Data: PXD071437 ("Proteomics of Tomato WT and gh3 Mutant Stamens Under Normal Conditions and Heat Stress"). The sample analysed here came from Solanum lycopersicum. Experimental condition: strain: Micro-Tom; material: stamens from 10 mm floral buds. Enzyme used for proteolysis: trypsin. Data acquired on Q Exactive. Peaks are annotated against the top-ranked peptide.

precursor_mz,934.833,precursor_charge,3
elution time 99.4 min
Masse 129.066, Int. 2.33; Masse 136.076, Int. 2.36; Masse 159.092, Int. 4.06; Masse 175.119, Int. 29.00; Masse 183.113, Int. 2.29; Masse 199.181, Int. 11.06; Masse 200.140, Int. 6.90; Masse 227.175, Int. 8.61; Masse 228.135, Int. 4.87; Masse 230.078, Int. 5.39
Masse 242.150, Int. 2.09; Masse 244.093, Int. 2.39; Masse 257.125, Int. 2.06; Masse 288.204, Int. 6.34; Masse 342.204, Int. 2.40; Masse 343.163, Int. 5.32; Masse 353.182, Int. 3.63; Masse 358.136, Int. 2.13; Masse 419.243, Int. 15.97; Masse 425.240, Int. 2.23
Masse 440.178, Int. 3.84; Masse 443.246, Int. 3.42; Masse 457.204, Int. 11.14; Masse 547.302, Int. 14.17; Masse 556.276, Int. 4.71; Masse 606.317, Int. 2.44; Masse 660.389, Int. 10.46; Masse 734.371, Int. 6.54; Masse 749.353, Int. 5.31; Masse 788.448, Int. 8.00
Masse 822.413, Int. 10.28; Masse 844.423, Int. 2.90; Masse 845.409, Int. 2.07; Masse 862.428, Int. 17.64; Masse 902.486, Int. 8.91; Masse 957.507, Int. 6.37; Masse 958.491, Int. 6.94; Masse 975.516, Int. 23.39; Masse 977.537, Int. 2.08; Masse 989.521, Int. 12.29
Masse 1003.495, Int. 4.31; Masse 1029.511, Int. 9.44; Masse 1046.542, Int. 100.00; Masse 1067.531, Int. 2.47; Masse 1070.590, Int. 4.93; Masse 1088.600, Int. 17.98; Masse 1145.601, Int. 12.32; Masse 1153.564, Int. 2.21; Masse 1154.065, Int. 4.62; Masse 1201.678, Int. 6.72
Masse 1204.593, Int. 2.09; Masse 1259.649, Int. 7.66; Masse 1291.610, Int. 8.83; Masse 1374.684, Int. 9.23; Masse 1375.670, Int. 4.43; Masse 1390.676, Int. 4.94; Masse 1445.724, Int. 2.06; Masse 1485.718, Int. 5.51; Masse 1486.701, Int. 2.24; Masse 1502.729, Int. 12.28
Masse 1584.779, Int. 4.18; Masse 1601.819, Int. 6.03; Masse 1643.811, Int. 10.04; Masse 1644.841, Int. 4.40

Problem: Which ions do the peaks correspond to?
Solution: 1046.54 (y9); 175.12 (y1); 975.52 (b8); 1088.60 (b9); 862.43 (b7); 419.24 (y3); 547.30 (y4); 1145.60 (y10); 989.52 (y8); 1502.73 (y14); 199.18 (a2); 660.39 (y5); 1029.51 (y9-NH3); 1374.68 (y12); 902.49 (y7); 227.18 (b2); 788.45 (y6); 1259.65 (y11); 958.49 (b8-NH3); 1201.68 (b10); 734.37 (b6); 957.51 (b8-H2O); 288.20 (y2); 1601.82 (y15); 1485.72 (y14-NH3); 230.08 (DN internal); 343.16 (VGAD internal); 1070.59 (b9-H2O); 228.14 (VGA internal); 1584.78 (y15-NH3); 443.25 (b4); 844.42 (b7-H2O); 606.32 (b5); 342.20 (b3); 244.09 (GAD internal); 136.08 (Imm-Y); 129.07 (GA internal); 425.24 (b4-H2O); 358.14 (GADN internal); 242.15 (QI internal); 845.41 (b7-NH3); 1445.72 (y13); 257.13 (QQ internal)

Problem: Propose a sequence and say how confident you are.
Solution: LLDTYQQILIVGADNVGSNQLQMIR - very strong, 99%

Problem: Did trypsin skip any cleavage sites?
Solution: No, none.